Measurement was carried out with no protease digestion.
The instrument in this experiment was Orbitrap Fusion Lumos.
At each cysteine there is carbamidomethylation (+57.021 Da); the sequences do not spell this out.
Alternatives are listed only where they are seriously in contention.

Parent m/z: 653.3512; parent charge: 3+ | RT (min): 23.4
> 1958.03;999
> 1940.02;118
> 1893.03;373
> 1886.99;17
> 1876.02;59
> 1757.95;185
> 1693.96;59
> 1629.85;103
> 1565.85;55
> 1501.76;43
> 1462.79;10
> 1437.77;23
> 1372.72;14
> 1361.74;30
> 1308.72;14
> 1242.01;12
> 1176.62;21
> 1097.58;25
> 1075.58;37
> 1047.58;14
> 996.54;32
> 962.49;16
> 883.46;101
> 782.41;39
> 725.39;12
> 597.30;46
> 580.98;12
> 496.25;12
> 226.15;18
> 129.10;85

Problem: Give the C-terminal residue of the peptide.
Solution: Arginine, R.

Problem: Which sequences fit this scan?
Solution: AEKKEM(+15.99)KTITGKTFSSR
Probability: 99%

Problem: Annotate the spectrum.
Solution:
496.25,y4
597.30,y5
725.39,y6
782.41,y7
883.46,y8
996.54,y9
1097.58,y10
1372.72,y12
1501.76,y13
1629.85,y14
1757.95,y15
1886.99,y16
962.49,b8
1075.58,b9
1176.62,b10
1361.74,b12
1462.79,b13
1308.72,y12-CH4SO
1437.77,y13-CH4SO
1565.85,y14-CH4SO
1047.58,a9
1958.03,precursor